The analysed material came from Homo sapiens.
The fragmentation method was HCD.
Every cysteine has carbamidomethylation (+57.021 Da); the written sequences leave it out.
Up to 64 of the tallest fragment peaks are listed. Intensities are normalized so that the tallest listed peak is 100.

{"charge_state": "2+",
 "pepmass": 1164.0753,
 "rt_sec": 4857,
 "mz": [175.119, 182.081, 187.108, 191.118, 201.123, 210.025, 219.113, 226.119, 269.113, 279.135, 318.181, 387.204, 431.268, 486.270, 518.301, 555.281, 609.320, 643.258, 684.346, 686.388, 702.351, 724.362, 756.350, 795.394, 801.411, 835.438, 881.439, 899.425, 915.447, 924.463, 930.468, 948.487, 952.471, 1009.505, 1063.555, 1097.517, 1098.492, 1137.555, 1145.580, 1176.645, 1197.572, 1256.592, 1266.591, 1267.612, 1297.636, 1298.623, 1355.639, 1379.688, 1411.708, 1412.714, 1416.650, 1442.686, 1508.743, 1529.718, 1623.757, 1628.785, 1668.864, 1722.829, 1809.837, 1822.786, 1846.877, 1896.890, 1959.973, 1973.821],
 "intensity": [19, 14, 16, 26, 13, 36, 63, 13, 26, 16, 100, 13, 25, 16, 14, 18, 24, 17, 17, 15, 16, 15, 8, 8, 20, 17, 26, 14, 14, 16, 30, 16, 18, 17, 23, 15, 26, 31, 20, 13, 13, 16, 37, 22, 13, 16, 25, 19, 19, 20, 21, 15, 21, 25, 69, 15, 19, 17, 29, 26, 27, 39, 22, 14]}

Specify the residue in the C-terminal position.
Y (tyrosine).

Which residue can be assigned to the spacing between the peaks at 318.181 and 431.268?
A residue mass of 113.084, that of leucine or isoleucine (L/I), matches the observed gap of 113.087.

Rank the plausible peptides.
AFVLSSVDELEQQRDEIVSY (prob. 99%)

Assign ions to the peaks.
318.181 (b3+) | 1623.757 (y13+) | 219.113 (b2+) | 1896.890 (y16+) | 1266.591 (y10+) | 1137.555 (y9+) | 930.468 (b9-H2O+) | 1809.837 (y15+) | 1846.877 (b16+) | 881.439 (y7+) | 269.113 (y2+) | 191.118 (a2+) | 431.268 (b4+) | 1959.973 (b17+) | 1508.743 (y12+) | 801.411 (b8-H2O+) | 1379.688 (y11+) | 1722.829 (y14+) | 1009.505 (y8+) | 187.108 (internal SV) | 686.388 (b7-H2O+) | 915.447 (b16-NH3++) | 182.081 (y1+) | 518.301 (b5+) | 201.123 (internal LS)

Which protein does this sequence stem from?
von Willebrand factor (VWF, P04275), residues 1437 to 1456.